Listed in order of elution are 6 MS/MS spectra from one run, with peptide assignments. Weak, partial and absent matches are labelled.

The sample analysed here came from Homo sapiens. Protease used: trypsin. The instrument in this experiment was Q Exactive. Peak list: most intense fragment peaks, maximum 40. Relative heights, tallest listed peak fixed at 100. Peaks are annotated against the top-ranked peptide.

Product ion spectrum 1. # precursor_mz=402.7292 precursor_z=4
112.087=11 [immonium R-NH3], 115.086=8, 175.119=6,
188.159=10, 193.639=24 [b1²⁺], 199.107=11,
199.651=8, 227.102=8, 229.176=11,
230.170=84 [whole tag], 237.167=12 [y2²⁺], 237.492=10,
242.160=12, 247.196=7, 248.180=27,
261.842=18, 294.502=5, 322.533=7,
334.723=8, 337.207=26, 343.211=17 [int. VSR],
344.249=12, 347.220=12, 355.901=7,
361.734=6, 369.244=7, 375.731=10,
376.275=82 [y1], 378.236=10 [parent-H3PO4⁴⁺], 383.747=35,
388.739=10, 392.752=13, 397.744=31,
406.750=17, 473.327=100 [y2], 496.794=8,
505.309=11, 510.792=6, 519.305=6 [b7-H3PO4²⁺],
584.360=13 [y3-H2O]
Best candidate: [+229.1629]-RVSRT[+79.9663]PEPK[+229.1629]
Posterior probability: 65%
Could also be: [+229.1629]-RVS[+79.9663]RTPEPK[+229.1629] (25%)
The fragments leave the site open.
Protein: Serine/arginine repetitive matrix protein 1 (SRRM1, Q8IYB3); Species: Homo sapiens

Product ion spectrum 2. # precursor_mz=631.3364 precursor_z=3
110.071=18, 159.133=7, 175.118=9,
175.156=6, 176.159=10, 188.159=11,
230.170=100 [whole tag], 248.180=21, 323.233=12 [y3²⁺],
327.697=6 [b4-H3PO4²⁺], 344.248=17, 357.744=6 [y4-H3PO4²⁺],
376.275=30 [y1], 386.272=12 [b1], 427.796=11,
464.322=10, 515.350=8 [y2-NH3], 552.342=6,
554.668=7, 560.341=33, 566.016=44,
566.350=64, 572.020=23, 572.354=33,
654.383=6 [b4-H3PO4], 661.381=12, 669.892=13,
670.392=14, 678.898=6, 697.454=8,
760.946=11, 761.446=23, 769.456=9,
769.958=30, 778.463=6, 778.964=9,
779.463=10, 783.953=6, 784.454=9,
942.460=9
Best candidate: [+229.1629]-RQAS[+79.9663]LSQS[+79.9663]IRK[+229.1629]
Posterior probability: 75%
Could also be: [+229.1629]-RQAS[+79.9663]LS[+79.9663]QSIRK[+229.1629] (10%)
The fragments leave the site open.
Protein: Inactive rhomboid protein 2 (RHBDF2, Q6PJF5); Species: Homo sapiens

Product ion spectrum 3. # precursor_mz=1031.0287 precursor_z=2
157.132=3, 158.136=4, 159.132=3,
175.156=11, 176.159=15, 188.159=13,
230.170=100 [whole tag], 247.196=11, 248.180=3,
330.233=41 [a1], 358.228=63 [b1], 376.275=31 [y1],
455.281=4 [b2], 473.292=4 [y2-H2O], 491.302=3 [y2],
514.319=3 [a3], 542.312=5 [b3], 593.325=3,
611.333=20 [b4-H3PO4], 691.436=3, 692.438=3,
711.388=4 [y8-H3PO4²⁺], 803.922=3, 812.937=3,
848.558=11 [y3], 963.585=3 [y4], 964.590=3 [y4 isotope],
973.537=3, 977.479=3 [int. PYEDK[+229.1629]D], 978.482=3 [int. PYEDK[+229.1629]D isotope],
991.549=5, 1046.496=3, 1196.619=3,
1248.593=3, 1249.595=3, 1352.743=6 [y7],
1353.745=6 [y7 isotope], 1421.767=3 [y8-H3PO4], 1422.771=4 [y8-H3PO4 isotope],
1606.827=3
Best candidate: [+229.1629]-QPSS[+79.9663]PYEDK[+229.1629]DK[+229.1629]
Posterior probability: 99%
Could also be: -
Chemical formula: C79[13C]12H145N17[15N]3O31P; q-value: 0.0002; Protein: Serine/arginine repetitive matrix protein 2 (SRRM2, Q9UQ35); Species: Homo sapiens; Residues the ladder does not order: P5-E7

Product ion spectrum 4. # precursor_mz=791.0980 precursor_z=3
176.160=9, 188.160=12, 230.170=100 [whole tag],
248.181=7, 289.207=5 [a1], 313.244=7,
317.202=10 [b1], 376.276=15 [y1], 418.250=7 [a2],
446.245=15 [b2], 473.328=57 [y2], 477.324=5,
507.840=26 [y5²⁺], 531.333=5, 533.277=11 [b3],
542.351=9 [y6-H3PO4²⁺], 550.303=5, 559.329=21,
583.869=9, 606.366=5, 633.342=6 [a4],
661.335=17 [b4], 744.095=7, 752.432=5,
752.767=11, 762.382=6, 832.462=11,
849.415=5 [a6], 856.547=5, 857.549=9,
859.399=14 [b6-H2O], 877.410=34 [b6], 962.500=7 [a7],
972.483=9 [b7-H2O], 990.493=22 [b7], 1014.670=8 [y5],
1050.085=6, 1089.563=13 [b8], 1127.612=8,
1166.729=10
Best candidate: [+229.1629]-SESQESLVTS[+79.9663]PSK[+229.1629]PK[+229.1629]
Posterior probability: 98%
Could also be: -
Chemical formula: C91[13C]12H175N21[15N]3O36P; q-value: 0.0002; Protein: Putative Polycomb group protein ASXL2 (ASXL2, Q76L83); Species: Homo sapiens; Residues the ladder does not order: E5-S6, T9-S10, P11-K13

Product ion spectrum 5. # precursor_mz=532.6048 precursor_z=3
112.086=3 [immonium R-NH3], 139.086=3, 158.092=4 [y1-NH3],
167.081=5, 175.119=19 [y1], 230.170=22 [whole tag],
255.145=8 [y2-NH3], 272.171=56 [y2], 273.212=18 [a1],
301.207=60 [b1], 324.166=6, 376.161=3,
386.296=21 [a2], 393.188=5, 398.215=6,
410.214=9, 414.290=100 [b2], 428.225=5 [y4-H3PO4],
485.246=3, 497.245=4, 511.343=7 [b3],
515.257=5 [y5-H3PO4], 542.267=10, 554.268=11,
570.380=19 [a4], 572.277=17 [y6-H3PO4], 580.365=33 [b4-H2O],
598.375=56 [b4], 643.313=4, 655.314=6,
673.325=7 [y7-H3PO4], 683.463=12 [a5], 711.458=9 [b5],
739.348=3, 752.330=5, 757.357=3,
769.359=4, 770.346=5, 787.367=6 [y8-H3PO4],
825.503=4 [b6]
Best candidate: [+229.1629]-ALPSLNTGSSS[+79.9663]PR
Posterior probability: 90%
Could also be: [+229.1629]-ALPSLNTGSS[+79.9663]SPR (5%)
The fragments leave the site open.
Chemical formula: C61[13C]4H112N18[15N]O25P; Protein: TRAF-type zinc finger domain-containing protein 1 (TRAFD1, O14545); Species: Homo sapiens; Residues the ladder does not order: T7-S11

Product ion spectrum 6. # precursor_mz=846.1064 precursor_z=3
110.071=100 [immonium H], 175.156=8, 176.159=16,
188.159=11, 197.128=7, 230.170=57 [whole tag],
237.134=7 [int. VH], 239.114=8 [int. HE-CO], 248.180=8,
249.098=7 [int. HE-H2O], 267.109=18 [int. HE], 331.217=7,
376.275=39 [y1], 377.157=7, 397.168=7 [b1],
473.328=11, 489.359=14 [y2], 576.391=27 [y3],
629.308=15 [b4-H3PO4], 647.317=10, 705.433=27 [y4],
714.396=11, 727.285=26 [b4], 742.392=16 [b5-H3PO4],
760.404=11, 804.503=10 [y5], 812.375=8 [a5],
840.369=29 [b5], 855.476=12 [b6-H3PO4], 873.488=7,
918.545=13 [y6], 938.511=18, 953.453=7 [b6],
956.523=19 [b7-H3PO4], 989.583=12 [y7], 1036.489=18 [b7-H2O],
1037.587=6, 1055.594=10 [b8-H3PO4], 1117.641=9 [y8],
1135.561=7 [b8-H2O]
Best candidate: [+229.1629]-S[+79.9663]SENILTVHEQANVESLK[+229.1629]
Posterior probability: 85%
Could also be: [+229.1629]-SS[+79.9663]ENILTVHEQANVESLK[+229.1629] (10%)
The fragments leave the site open.
Chemical formula: C100[13C]8H181N26[15N]2O39P; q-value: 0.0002; Protein: Deoxynucleotidyltransferase terminal-interacting protein 2 (DNTTIP2, Q5QJE6); Species: Homo sapiens; Residues the ladder does not order: S2-N4, T7-E10